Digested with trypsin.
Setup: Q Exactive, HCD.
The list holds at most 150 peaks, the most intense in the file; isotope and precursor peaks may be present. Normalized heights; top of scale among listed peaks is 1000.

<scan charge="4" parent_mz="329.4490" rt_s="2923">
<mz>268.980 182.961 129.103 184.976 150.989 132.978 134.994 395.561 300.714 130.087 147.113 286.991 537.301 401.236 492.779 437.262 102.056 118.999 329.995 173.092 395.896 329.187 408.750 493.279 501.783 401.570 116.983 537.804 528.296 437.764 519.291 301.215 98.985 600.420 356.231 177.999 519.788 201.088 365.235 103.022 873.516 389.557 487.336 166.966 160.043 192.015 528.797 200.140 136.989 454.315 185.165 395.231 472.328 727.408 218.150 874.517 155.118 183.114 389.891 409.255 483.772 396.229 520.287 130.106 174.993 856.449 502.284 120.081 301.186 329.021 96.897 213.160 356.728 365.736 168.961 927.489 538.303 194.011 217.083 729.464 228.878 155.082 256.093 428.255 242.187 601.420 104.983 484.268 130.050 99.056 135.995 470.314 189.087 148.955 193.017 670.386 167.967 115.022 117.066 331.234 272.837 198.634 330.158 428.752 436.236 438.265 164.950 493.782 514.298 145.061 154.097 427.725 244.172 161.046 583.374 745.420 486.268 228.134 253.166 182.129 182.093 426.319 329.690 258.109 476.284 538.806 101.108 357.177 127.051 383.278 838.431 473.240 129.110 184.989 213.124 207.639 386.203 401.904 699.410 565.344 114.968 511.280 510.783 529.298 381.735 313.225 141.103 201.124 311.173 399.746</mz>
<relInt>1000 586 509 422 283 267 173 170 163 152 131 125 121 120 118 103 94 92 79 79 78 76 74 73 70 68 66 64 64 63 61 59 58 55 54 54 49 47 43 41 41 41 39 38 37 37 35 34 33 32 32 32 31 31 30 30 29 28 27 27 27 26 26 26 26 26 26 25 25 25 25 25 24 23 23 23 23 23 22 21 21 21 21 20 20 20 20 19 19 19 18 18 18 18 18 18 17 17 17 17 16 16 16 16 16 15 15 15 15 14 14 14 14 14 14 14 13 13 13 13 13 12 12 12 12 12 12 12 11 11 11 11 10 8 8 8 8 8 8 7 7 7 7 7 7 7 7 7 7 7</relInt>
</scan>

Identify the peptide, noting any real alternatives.
* LKAEGSEIRLAK | 99%

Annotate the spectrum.
| m/z | ion |
|---|---|
| 129.103 | y1-H2O |
| 300.714 | y5 2+ |
| 130.087 | y1-NH3 |
| 147.113 | y1 |
| 537.301 | y10 2+ |
| 401.236 | y11 3+ |
| 492.779 | b9 2+ |
| 437.262 | y8 2+ |
| 102.056 | immonium E |
| 408.750 | y7 2+ |
| 493.279 | b9 2+ M+1 |
| 501.783 | y9 2+ |
| 401.570 | y11 3+ M+1 |
| 537.804 | y10 2+ M+1 |
| 528.296 | y10-H2O 2+ |
| 437.764 | y8 2+ M+1 |
| 301.215 | y5 2+ M+1 |
| 600.420 | y5 |
| 356.231 | y6-H2O 2+ |
| 365.235 | y6 2+ |
| 873.516 | y8 |
| 487.336 | y4 |
| 528.797 | y10-H2O 2+ M+1 |
| 200.140 | y2-H2O |
| 454.315 | int(IRLA) |
| 218.150 | y2 |
| 874.517 | y8 M+1 |
| 409.255 | y7 2+ M+1 |
| 483.772 | b9-H2O 2+ |
| 502.284 | y9 2+ M+1 |
| 365.736 | y6 2+ M+1 |
| 538.303 | y10 2+ M+2 |
| 729.464 | y6 |
| 428.255 | y8-H2O 2+ |
| 242.187 | b2 |
| 601.420 | y5 M+1 |
| 470.314 | y4-NH3 |
| 331.234 | y3 |
| 272.837 | y7 3+ |
| 438.265 | y8 2+ M+2 |
| 493.782 | b9 2+ M+2 |
| 244.172 | y4 2+ |
| 486.268 | int(SEIR) |
| 258.109 | int(AEG) |
| 538.806 | y10 2+ M+3 |
| 101.108 | immonium K |
| 383.278 | int(IRL) |
| 213.124 | b4-NH3 2+ |
| 386.203 | int(KAEG) |
| 401.904 | y11 3+ M+2 |
| 529.298 | y10-H2O 2+ M+2 |
| 313.225 | b3 |
| 201.124 | y2-NH3 |
| 399.746 | y7-H2O 2+ |

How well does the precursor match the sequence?
With a calculated m/z of 329.4490, the error comes to +0.1 ppm.

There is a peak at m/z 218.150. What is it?
mz=218.150; ion=y2; description=the last 2 residues (AK), charge 1+